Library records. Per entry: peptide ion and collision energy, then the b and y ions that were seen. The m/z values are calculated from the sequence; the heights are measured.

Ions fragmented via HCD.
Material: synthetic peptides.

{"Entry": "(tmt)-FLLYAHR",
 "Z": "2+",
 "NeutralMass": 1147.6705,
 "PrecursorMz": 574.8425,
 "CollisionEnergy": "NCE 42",
 "m_z": [175.119,312.178,377.239,383.215,490.323,546.278,603.407,659.362,766.470,772.446,837.507],
 "relInt": [100,11,51,9,54,8,57,8,31,10,14],
 "label": ["y1","y2","b1","y3","b2","y4","b3","y5","b4","y6","b5"]}

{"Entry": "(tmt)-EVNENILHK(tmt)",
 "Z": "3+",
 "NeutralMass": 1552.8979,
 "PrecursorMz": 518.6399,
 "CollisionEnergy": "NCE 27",
 "m_z": [257.171,313.713,370.255,376.276,427.276,458.281,513.335,572.324,589.822,626.419,701.367,815.410,928.494,1041.578],
 "relInt": [53,33,7,37,10,3,100,7,13,33,17,50,27,17],
 "label": ["y2++","y3++","y4++","y1","y5++","b2","y2","b3","b8++","y3","b4","b5","b6","b7"]}

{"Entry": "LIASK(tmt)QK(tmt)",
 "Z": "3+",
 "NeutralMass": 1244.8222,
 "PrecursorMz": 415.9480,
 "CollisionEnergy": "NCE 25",
 "m_z": [227.175,298.213,376.276,431.300,474.816,504.334,510.334,566.876],
 "relInt": [11,1,5,6,20,7,100,7],
 "label": ["b2","b3","y1","y3++","y4++","y2","y5++","y6++"]}

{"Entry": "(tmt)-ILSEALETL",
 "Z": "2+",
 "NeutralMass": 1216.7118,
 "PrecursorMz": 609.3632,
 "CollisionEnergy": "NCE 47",
 "m_z": [132.102,233.150,343.254,456.338,543.370,672.413,743.450,856.534],
 "relInt": [18,19,48,32,32,100,53,5],
 "label": ["y1","y2","b1","b2","b3","b4","b5","b6"]}

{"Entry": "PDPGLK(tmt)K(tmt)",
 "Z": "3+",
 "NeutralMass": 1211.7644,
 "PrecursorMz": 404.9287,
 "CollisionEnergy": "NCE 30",
 "m_z": [213.087,367.270,376.276,423.812,452.323,500.850,558.363],
 "relInt": [12,8,7,8,33,100,11],
 "label": ["b2","y2++","y1","y3++","y4++","y5++","y6++"]}

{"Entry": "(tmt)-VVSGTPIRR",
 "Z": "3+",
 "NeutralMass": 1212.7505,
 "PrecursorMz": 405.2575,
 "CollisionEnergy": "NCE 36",
 "m_z": [175.119,271.182,321.706,329.239,331.220,350.217,393.733,428.307,443.267,444.304,515.339,520.327,541.357,572.361,673.408,699.426,786.458,885.526],
 "relInt": [100,37,2,54,4,8,6,38,13,4,39,5,24,56,15,3,7,5],
 "label": ["y1","y4++","y5++","b1","y2","y6++","y7++","b2","y8++","y3","b3","b8++","y4","b4","b5","y6","y7","y8"]}

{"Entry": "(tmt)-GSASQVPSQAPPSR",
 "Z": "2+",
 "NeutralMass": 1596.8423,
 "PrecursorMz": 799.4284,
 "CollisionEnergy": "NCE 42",
 "m_z": [175.119,262.151,287.192,359.204,374.224,445.261,456.257,527.294,532.293,655.352,660.351,742.384,759.420,839.437,938.505,943.505,1066.564,1071.563,1142.600,1153.596,1224.633,1311.665,1423.738],
 "relInt": [32,3,20,10,28,25,70,19,31,5,100,6,63,45,9,4,4,7,5,6,3,3,4],
 "label": ["y1","y2","b1","y3","b2","b3","y4","y5","b4","y6","b5","y7","b6","y8","y9","b8","y10","b9","b10","y11","y12","y13","b13"]}